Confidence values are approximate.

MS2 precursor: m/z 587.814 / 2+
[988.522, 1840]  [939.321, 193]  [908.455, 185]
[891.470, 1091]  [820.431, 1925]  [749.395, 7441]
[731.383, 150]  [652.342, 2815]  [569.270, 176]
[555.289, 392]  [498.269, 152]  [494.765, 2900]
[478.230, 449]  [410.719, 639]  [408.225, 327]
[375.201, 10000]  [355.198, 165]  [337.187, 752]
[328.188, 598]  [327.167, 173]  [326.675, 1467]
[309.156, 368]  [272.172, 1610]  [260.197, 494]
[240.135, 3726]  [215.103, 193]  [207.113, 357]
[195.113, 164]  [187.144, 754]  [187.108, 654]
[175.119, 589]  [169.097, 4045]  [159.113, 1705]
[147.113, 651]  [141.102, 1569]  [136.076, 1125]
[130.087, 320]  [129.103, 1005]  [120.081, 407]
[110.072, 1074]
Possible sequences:
1. SVPAAPPGPEPR, firm
Calculated monoisotopic mass: 1173.6142 Da
Bonds covered: 9 of 11
Source protein: Protein FAM110C (FAM110C, Q1W6H9)
Position in protein: 179-190
Species: Homo sapiens
Residues whose order the peaks leave open: S1-V2, P9-E10
Assignments: 175.119: y1 | 272.172: y2 | 498.269: y4 | 555.289: y5 | 652.342: y6 | 326.675: y6^2 | 749.395: y7 | 375.201: y7^2 | 820.431: y8 | 410.719: y8^2 | 891.470: y9 | 988.522: y10 | 494.765: y10^2 | 187.108: b2 | 355.198: b4 | 731.383: y7-18 | 169.097: b2-18 | 337.187: b4-18 | 408.225: b5-18 | 159.113: a2 | 195.113: PP internal | 240.135: PAA internal | 478.230: PPGPE internal

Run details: The sample was obtained from Homo sapiens. Sample details: material: bladder tissue; method: LC-MS/MS, Q Exactive HF. Fragmented using HCD.